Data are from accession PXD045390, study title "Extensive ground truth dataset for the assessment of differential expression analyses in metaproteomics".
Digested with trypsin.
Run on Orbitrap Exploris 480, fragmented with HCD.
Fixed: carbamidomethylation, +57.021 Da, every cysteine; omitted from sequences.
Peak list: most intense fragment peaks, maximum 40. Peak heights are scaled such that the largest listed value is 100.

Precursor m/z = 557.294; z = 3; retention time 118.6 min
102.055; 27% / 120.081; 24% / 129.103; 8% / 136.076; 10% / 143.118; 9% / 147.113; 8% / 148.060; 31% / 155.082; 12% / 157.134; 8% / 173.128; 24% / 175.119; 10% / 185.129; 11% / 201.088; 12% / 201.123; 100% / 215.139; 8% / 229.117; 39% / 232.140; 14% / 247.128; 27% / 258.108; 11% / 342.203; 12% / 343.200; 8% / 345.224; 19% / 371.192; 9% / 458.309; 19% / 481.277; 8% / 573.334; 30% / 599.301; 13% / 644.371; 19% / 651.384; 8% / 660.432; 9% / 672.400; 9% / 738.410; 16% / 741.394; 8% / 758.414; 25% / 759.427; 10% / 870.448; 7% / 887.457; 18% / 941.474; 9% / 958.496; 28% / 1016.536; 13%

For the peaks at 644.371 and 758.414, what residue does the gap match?
The gap is 114.043, which matches asparagine (N), residue mass 114.043.

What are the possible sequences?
{"DIIAEGIAENADLLGR": 0.99}

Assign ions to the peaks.
m/z 201.123: a_2+
m/z 229.117: b_2+
m/z 573.334: y_5+
m/z 958.496: y_9+
m/z 102.055: imm E
m/z 758.414: y_7+
m/z 644.371: y_6+
m/z 345.224: y_3+
m/z 458.309: y_4+
m/z 887.457: y_8+
m/z 232.140: y_2+
m/z 599.301: b_6+
m/z 342.203: b_3+
m/z 201.088: AE internal
m/z 258.108: AEG internal
m/z 185.129: IA internal
m/z 175.119: y_1+
m/z 941.474: y_9-NH3+
m/z 371.192: IAEG internal
m/z 157.134: IA-CO internal
m/z 741.394: y_7-NH3+

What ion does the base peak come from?
m/z 201.123 is a_2+: the first 2 residues (DI), charge 1+, minus CO.